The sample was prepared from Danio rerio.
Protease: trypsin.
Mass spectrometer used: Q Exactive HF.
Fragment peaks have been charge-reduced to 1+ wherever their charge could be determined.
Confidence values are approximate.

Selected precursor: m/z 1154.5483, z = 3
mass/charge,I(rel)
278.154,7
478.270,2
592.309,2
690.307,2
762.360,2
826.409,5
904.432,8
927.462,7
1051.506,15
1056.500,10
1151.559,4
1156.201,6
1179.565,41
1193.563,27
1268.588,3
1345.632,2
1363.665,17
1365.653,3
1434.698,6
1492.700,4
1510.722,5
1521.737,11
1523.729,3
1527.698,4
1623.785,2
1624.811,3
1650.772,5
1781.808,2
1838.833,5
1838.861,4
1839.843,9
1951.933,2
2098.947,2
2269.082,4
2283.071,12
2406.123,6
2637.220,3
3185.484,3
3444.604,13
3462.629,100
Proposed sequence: FRC[+57.0215]PETLFQPSFIGMESAGIHETAYNSIMK (firm)
PTMs: carbamidomethylation on C3 | Chemical formula: C154H233N39O46S3 | Theoretical neutral mass: 3460.6254 Da | Error: -0.7 ppm | Share of listed intensity explained: 62% | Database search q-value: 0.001 | Stretches of unproven order: F1-E5, T6-L7, P10-S11, G19-I20, A24-Y25, S27-I28, M29-K30
Fragment annotation:
278.154 → y2
478.270 → y4
592.309 → y5
690.307 → b5
826.409 → y7
904.432 → b7
927.462 → y8
1051.506 → b8
1056.500 → y9
1151.559 → a9
1179.565 → b9
1193.563 → y10
1345.632 → b11-H2O
1363.665 → b11
1434.698 → y13
1492.700 → b26^2+
1510.722 → b12
1521.737 → y14
1527.698 → b27-NH3^2+
1623.785 → b13
1650.772 → y15
1781.808 → y16
1838.833 → y17
1839.843 → y17 M+1
1951.933 → y18
2098.947 → b18
2269.082 → b20
2283.071 → y21
2406.123 → b21